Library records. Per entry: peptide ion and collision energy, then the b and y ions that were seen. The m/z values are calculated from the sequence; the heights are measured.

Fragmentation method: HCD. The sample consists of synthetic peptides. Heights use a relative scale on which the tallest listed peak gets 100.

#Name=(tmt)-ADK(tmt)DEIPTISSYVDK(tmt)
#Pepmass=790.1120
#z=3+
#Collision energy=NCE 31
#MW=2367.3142
Peak m/z;abundance;Annotation
376.276;45;y1
416.234;10;b2
444.763;45;b4^2+
491.303;30;y2
509.284;80;b5^2+
565.827;100;b6^2+
590.371;30;y3
614.353;10;b7^2+
619.845;15;y9^2+
664.877;40;b8^2+
721.419;30;b9^2+
753.434;20;y4
764.935;20;b10^2+
808.451;10;b11^2+
840.466;25;y5
889.982;10;b12^2+
927.498;45;y6
939.517;5;b13^2+
977.051;5;y13^2+
997.030;15;b14^2+
1017.562;10;b5
1040.583;10;y7
1130.646;25;b6
1141.630;5;y8
1238.683;35;y9

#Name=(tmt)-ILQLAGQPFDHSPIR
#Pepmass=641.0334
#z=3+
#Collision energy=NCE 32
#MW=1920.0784
Peak m/z;abundance;Annotation
175.119;11;y1
305.177;9;y5^2+
343.254;9;b1
362.690;7;y6^2+
385.256;24;y3
436.225;7;y7^2+
456.338;13;b2
472.288;20;y4
484.751;99;y8^2+
577.291;7;y10^2+
584.397;64;b3
609.347;36;y5
612.810;5;y11^2+
669.352;1;y12^2+
697.481;60;b4
724.374;23;y6
768.518;28;b5
768.922;7;b12^2+
789.923;2;y14^2+
817.449;2;b13^2+
825.540;37;b6
871.442;17;y7
873.991;4;b14^2+
953.598;48;b7
968.495;100;y8
1096.553;2;y9
1153.575;12;y10
1197.719;1;b9
1224.612;4;y11
1312.746;4;b10

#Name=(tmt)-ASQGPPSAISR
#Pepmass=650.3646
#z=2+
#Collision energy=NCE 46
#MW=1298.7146
Peak m/z;abundance;Annotation
175.119;46;y1
262.151;12;y2
301.207;30;b1
375.235;6;y3
388.239;25;b2
446.272;7;y4
516.298;29;b3
533.304;3;y5
573.319;100;b4
630.357;8;y6
670.372;7;b5
727.410;17;y7
784.431;17;y8
854.457;13;b7
912.490;4;y9
925.494;9;b8
999.522;11;y10

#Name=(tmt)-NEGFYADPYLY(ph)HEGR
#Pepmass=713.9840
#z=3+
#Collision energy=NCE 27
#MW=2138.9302
Peak m/z;abundance;Annotation
175.119;1;y1
232.140;4;y2
361.183;3;y3
371.139;2;y5^2+
427.681;5;y6^2+
473.256;2;b2
498.242;5;y4
509.213;3;y7^2+
530.277;4;b3
557.740;100;y8^2+
615.253;10;y9^2+
650.772;4;y10^2+
677.346;23;b4
732.303;2;y11^2+
741.272;14;y5
840.409;9;b5
854.356;11;y6
911.446;7;b6
954.906;1;b13^2+
983.417;1;b14^2+
1017.419;5;y7
1026.473;40;b7
1114.472;13;y8
1229.499;3;y9
1286.589;2;b9
1300.536;1;y10

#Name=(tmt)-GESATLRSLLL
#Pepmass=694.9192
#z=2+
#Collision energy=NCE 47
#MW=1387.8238
Peak m/z;abundance;Annotation
132.102;6;y1
245.186;13;y2
287.192;29;b1
301.205;4;y5^2+
416.234;37;b2
472.772;27;b7^2+
503.266;44;b3
516.288;8;b8^2+
572.830;6;b9^2+
574.303;89;b4
601.403;10;y5
629.372;5;b10^2+
675.351;100;b5
714.487;6;y6
788.435;27;b6
815.535;3;y7
886.572;3;y8
973.604;13;y9

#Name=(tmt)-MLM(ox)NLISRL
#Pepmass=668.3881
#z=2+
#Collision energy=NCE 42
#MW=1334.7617
Peak m/z;abundance;Annotation
288.203;17;y2
361.211;100;b1
375.235;14;y3
474.295;49;b2
488.319;9;y4
621.330;22;b3
715.446;25;y6
735.373;39;b4
848.457;13;b5

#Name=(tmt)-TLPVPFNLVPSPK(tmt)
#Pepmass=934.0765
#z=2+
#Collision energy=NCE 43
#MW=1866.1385
Peak m/z;abundance;Annotation
331.218;73;b1
376.276;16;y1
444.302;71;b2
473.328;100;y2
541.355;16;b3
560.361;12;y3
640.423;44;b4
657.413;70;y4
756.482;7;y5
884.544;3;b6
998.587;9;b7
1111.671;5;b8
1210.740;3;b9